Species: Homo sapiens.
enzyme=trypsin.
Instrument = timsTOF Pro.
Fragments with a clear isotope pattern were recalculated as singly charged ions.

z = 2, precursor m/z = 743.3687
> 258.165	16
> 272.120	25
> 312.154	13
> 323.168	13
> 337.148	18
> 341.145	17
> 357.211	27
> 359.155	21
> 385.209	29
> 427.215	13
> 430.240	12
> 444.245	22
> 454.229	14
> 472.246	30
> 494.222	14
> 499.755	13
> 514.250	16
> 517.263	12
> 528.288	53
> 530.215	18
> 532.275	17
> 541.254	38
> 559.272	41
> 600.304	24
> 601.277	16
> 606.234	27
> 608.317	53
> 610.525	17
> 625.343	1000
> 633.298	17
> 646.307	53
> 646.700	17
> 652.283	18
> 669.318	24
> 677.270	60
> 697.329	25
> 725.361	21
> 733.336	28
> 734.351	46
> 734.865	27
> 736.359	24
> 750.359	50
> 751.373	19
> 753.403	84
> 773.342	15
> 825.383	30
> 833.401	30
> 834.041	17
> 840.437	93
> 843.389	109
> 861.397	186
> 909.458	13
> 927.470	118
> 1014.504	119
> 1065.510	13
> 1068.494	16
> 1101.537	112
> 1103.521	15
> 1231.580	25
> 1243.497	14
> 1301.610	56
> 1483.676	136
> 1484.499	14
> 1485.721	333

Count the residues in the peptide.
The peptide is 14 residues long.

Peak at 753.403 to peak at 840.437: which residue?
Measured gap 87.034 versus residue mass 87.032: a match to serine (S).

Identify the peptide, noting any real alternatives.
1) LAAESSSSQPPQQR (0.99)

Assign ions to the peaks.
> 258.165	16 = n/a
> 272.120	25 = n/a
> 312.154	13 = n/a
> 323.168	13 = n/a
> 337.148	18 = n/a
> 341.145	17 = n/a
> 357.211	27 = n/a
> 359.155	21 = internal AAES
> 385.209	29 = b4
> 427.215	13 = n/a
> 430.240	12 = n/a
> 444.245	22 = a5
> 454.229	14 = b5-H2O
> 472.246	30 = b5
> 494.222	14 = n/a
> 499.755	13 = n/a
> 514.250	16 = n/a
> 517.263	12 = n/a
> 528.288	53 = y4
> 530.215	18 = n/a
> 532.275	17 = n/a
> 541.254	38 = b6-H2O
> 559.272	41 = b6
> 600.304	24 = n/a
> 601.277	16 = n/a
> 606.234	27 = n/a
> 608.317	53 = y5-NH3
> 610.525	17 = n/a
> 625.343	1000 = y5
> 633.298	17 = n/a
> 646.307	53 = b7
> 646.700	17 = n/a
> 652.283	18 = n/a
> 669.318	24 = n/a
> 677.270	60 = n/a
> 697.329	25 = n/a
> 725.361	21 = n/a
> 733.336	28 = b8
> 734.351	46 = precursor-H2O++
> 734.865	27 = precursor-NH3++
> 736.359	24 = n/a
> 750.359	50 = n/a
> 751.373	19 = n/a
> 753.403	84 = y6
> 773.342	15 = n/a
> 825.383	30 = n/a
> 833.401	30 = a9
> 834.041	17 = n/a
> 840.437	93 = y7
> 843.389	109 = b9-H2O
> 861.397	186 = b9
> 909.458	13 = y8-H2O
> 927.470	118 = y8
> 1014.504	119 = y9
> 1065.510	13 = n/a
> 1068.494	16 = n/a
> 1101.537	112 = y10
> 1103.521	15 = n/a
> 1231.580	25 = n/a
> 1243.497	14 = n/a
> 1301.610	56 = y12
> 1483.676	136 = n/a
> 1484.499	14 = n/a
> 1485.721	333 = n/a